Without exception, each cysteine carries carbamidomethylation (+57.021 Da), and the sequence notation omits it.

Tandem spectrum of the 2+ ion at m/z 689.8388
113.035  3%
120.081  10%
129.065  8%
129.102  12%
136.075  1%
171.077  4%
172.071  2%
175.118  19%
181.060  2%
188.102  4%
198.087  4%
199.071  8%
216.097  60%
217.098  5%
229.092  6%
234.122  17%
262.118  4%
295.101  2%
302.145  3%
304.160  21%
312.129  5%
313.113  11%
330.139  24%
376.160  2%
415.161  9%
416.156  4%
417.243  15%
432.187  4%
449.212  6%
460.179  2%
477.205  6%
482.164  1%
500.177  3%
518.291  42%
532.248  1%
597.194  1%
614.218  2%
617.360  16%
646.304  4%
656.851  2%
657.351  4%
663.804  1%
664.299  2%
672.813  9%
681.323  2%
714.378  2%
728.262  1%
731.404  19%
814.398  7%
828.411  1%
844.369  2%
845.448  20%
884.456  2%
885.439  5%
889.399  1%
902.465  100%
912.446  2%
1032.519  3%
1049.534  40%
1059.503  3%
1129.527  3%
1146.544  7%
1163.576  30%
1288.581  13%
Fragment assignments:
175.118	y(1) +R
304.160	y(2) +E
417.243	y(3) +I
518.291	y(4) +T
617.360	y(5) +V
731.404	y(6) +N
845.448	y(7) +N
902.465	y(8) +G
1049.534	y(9) +F
1163.576	y(10) +N
216.097	b(2) +TN
330.139	b(3) +N
477.205	b(4) +F
714.378	y(6)-NH3
828.411	y(7)-NH3
884.456	y(8)-H2O
885.439	y(8)-NH3
1146.544	y(10)-NH3
198.087	b(2)-H2O
199.071	b(2)-NH3
312.129	b(3)-H2O
313.113	b(3)-NH3
460.179	b(4)-NH3
188.102	a(2)
302.145	a(3)
449.212	a(4)
681.323	prec-NH3^2
172.071	internal-GN
229.092	internal-NN
234.122	internal-NF-CO
262.118	internal-NF
376.160	internal-NNF
120.081	imm. F
Top candidate: TNNFGNNVTIER
Est. probability: 99%
Also possible: nothing close
Error: -0.5 ppm; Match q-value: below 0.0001; Protein: Large ribosomal subunit protein eL22 (100115956, A0A7M7LL95)

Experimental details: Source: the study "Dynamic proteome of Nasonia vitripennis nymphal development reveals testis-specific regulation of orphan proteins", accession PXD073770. The specimen is from Nasonia vitripennis. enzyme=trypsin. MS instrument: Q Exactive HF.